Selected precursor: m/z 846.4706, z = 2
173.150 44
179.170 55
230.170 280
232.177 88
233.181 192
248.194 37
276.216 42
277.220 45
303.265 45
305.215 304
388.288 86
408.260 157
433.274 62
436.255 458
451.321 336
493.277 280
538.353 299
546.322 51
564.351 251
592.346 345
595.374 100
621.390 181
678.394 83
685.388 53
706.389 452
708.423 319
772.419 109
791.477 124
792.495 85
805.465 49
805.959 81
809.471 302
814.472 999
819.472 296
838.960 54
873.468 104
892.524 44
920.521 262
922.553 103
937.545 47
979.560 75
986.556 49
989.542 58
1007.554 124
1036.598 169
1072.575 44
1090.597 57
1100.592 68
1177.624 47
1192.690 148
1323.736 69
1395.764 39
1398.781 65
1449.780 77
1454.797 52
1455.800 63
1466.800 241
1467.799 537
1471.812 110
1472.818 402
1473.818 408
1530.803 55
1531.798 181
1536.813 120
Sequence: [TMTpro]-MGVNLTSM[Oxidation]SK[TMTpro]
Estimated confidence: very strong
PTMs: a TMTpro tag on the N-terminus, oxidation on M8 and a TMTpro tag on K10 | Chemical formula: C59[13C]14H128N14[15N]4O22S2 | Calculated monoisotopic mass: 1690.9243 Da | Bond coverage: 9 of 9 | Species: Homo sapiens | Order not fixed by the main ion series: none
Interpreted peaks: 451.321: y(1)+; 538.353: y(2)+; 685.388: y(3)+; 772.419: y(4)+; 873.468: y(5)+; 986.556: y(6)+; 1100.592: y(7)+; 436.255: b(1)+; 493.277: b(2)+; 592.346: b(3)+; 706.389: b(4)+; 819.472: b(5)+; 920.521: b(6)+; 1007.554: b(7)+; 621.390: y(3)-CH4SO+; 708.423: y(4)-CH4SO+; 809.471: y(5)-CH4SO+; 922.553: y(6)-CH4SO+; 1036.598: y(7)-CH4SO+; 1192.690: y(9)-CH4SO+; 989.542: b(7)-H2O+; 1090.597: b(8)-CH4SO+; 1177.624: b(9)-CH4SO+; 408.260: a(1)+; 564.351: a(3)+; 678.394: a(4)+; 791.477: a(5)+; 892.524: a(6)+; 979.560: a(7)+; 814.472: p-CH4SO++; 305.215: tag ion

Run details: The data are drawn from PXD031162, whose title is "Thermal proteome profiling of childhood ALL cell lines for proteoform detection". Taxon: Homo sapiens. Recorded for this sample: material: cells; health: childhood B cell precursor acute lymphoblastic leukemia; extract: soluble protein after heat treatment; fraction: 56. Protein digestion was performed with trypsin. Precursors were fragmented using HCD; instrument: Q Exactive HF.